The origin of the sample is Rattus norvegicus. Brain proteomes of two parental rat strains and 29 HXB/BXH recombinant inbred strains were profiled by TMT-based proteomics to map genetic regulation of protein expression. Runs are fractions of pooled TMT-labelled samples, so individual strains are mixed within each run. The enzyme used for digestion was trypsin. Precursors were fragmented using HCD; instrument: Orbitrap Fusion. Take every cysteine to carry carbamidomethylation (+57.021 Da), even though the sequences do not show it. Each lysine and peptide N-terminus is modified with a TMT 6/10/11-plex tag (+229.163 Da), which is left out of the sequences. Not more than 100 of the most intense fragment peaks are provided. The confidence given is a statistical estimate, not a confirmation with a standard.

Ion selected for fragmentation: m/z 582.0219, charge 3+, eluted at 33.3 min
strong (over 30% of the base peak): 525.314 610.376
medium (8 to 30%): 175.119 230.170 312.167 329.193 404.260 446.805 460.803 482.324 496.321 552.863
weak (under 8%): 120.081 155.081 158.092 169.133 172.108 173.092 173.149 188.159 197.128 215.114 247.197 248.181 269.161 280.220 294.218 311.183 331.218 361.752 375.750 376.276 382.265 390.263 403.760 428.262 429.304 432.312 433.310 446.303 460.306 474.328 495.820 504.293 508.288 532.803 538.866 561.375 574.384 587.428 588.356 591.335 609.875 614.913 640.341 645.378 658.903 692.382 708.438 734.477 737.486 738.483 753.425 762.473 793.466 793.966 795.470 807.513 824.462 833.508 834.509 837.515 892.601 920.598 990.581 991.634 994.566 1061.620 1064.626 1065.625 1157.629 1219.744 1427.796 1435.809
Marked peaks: y(1) +R = 175.119 | y(3) +PG = 329.193 | y(4) +V = 428.262 | y(5) +P = 525.314 | y(6) +D = 640.341 | y(7) +L = 753.425 | y(8) +A = 824.462 | y(10) +GL = 994.566 | y(11) +Y = 1157.629 | b(1) +K = 587.428 | b(1)^2 = 294.218 | b(2)^2 +Y = 375.750 | b(3) +G = 807.513 | b(3)^2 = 404.260 | b(4) +L = 920.598 | b(4)^2 = 460.803 | b(5) +A = 991.634 | b(5)^2 = 496.321 | b(6)^2 +L = 552.863 | b(7) +D = 1219.744 | b(7)^2 = 610.376 | b(8)^2 +P = 658.903 | b(9)^2 +V = 708.438 | y(1)-17 = 158.092 | y(2)-17 = 215.114 | y(3)-18 = 311.183 | y(3)-17 = 312.167 | y(5)-17 = 508.288 | a(4) = 892.601 | int. PG = 155.081 | int. PV-28 = 169.133 | int. PV = 197.128 | cleaved tag = 230.170
Leading candidate: KYGLALDPVPGR
Match confidence: 0.99
Calculated mass: 1743.0449 Da
Precursor mass error: -0.6 ppm
Bond coverage: 10 of 11
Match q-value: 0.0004
Source protein: Protein bassoon (Bsn, O88778)
Protein's organism: Rattus norvegicus
Neutral mass: 1743.044 Da